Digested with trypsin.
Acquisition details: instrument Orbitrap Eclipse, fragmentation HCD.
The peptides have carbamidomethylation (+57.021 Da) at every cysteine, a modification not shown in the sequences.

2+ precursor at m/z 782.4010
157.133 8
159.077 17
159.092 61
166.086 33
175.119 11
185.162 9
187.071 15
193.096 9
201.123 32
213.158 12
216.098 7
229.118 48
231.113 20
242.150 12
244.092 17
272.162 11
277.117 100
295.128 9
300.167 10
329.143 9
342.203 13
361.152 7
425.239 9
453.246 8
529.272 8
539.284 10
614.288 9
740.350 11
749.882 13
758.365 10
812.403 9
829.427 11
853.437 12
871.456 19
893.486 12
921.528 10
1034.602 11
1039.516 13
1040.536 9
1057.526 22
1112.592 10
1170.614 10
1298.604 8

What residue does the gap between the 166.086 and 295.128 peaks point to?
The gap equals 129.042 and corresponds to glutamate (E), which has a residue mass of 129.043.

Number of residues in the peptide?
Its length is 13 residues.

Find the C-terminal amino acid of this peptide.
The residue is phenylalanine (F).

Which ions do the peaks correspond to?
  166.086 y1+
  295.128 y2+
  893.486 y7+
  229.118 b2+
  342.203 b3+
  758.365 b7+
  871.456 b8+
  1057.526 b9+
  1170.614 b10+
  277.117 y2-H2O+
  539.284 b5-H2O+
  740.350 b7-H2O+
  853.437 b8-H2O+
  1039.516 b9-H2O+
  201.123 a2+
  213.158 internal-VI
  216.098 internal-QS
  242.150 internal-IQ
  159.092 imm. W

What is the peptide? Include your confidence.
1. EVIQSNSLWLVEF (prob. 99%)

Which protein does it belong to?
Protein disulfide-isomerase A6 (Pdia6, A0A8C2MCQ6), residues 43 to 55.